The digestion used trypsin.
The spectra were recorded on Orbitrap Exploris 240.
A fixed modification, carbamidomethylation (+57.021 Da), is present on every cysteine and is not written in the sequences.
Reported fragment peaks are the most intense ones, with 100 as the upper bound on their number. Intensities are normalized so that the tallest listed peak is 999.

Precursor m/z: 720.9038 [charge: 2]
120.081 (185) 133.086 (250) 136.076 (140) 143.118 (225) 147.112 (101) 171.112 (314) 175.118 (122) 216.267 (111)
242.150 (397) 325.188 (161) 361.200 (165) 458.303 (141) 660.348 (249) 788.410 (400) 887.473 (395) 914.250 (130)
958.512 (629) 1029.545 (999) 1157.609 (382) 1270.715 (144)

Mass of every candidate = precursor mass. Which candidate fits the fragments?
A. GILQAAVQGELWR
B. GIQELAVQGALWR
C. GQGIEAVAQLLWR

A, i.e. GILQAAVQGELWR.

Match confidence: 99%
Assigned peaks: y1+ = 175.118, y2+ = 361.200, y5+ = 660.348, y6+ = 788.410, y7+ = 887.473, y8+ = 958.512, y9+ = 1029.545, y10+ = 1157.609, y11+ = 1270.715, b2+ = 171.112, a2+ = 143.118, int LQ = 242.150